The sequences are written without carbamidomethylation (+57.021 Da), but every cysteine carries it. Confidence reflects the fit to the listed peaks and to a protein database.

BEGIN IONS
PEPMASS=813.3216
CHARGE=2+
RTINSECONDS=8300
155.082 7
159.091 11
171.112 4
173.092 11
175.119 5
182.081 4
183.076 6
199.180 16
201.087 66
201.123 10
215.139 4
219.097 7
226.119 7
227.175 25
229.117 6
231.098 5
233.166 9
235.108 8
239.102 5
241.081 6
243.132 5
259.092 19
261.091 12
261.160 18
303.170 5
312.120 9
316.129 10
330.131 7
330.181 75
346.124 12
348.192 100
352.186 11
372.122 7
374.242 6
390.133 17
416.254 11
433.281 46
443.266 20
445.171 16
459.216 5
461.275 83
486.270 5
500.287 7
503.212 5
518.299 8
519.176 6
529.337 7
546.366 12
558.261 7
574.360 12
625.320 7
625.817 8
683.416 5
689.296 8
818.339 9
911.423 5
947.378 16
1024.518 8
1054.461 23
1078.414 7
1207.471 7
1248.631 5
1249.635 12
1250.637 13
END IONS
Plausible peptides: {"WEELMEEMEEAEA": "very strong"}
Modifications: none
Chemical formula: C68H100N14O28S2
Monoisotopic mass: 1624.6273 Da
Backbone bonds with an ion: 9 of 12
Organism: Aquifex aeolicus
Explained peaks:
y2 +EA 219.097
b2 +WE 316.129
b3 +E 445.171
b4 +L 558.261
b5 +M 689.296
b6 +E 818.339
b7 +E 947.378
b8 +M 1078.414
b9 +E 1207.471
y2-H2O 201.087
immonium W 159.091

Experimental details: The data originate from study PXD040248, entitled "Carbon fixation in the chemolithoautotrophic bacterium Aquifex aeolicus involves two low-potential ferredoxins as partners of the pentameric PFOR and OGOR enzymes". Material from Aquifex aeolicus was analysed. Sample conditions: strain: VF5; material: cells; medium: SME mineral medium with thiosulfate under H2/CO2; time: late exponential phase; extract: total protein extract (5% SDS), S-Trap digestion. Digested with trypsin. Spectra from Q Exactive, fragmentation method HCD.